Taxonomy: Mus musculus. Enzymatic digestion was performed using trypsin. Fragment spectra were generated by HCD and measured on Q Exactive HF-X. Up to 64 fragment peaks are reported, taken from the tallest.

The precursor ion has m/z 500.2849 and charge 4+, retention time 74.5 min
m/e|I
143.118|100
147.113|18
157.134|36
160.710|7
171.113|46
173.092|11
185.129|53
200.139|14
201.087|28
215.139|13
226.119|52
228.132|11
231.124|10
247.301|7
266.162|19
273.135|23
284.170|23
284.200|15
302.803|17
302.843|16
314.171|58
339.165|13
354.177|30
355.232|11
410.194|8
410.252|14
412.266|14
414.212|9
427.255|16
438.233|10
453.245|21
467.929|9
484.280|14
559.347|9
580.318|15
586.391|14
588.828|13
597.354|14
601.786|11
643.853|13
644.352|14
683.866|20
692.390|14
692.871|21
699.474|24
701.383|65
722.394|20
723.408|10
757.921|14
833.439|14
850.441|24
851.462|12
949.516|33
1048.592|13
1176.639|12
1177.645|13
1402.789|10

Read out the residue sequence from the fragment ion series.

The precursor's neutral mass is 1997.110 Da, given m/z 500.2849 and charge 4+.

y ladder from the C-terminus, baseline water + proton = 19.018:
y1 147.113: +128.095 = K
y2 284.170: +137.057 = H
y3 412.266: +128.096 = K
y5 722.394: +310.128 = possibly F + Y (order not shown)
y6 850.441: +128.047 = Q
y7 949.516: +99.075 = V
y8 1048.592: +99.076 = V
y9 1176.639: +128.047 = Q
From the last y ion to the whole peptide (MH+): 821.48 = a gap that this step does not resolve

Take a proton (1.007) as the start and read the b series from the N-terminus:
b2 171.113: +170.106 = possibly A + V, or G + L/I (order not shown)
b3 284.200: +113.087 = L/I
b4 355.232: +71.032 = A
b5 484.280: +129.048 = E
b6 597.354: +113.074 = L/I

The complement of y 1176.639 lies 225.13 from b 597.354: possibly K + P (order not shown)

Sequence with mass gaps: <gap 170.106>LAEL<gap 225.13>QVVQ<gap 310.128>KHK. L is written for L/I.

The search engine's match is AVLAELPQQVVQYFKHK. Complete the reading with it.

170.106 Da is AV, whose residues add up to 170.106.
225.13 Da is PQ, whose residues add up to 225.111.
310.128 Da is YF, whose residues add up to 310.132.
Total: 1997.110 Da calculated, 1997.110 Da from the precursor.

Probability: 99%
Peak labels: a2 = 143.118, y11^2 = 701.383, LAE internal = 314.171, LA internal = 185.129, PQ internal = 226.119, b2 = 171.113, LA-CO internal = 157.134, y7 = 949.516, PQQ internal = 354.177, AE internal = 201.087, y6 = 850.441, y2 = 284.170, y11-NH3^2 = 692.871, PQQV internal = 453.245, y5 = 722.394, y2-H2O = 266.162, y1 = 147.113, LAEL internal = 427.255, b3 = 284.200, y9-NH3^2 = 580.318, QV-CO internal = 200.139, y12^2 = 757.921, y3 = 412.266, y6-NH3 = 833.439, y10-NH3^2 = 644.352, b6 = 597.354, b5 = 484.280, y9^2 = 588.828, y8 = 1048.592, y9 13C = 1177.645, y9 = 1176.639, b4 = 355.232, QV internal = 228.132, AE-CO internal = 173.092, y11^3 = 467.929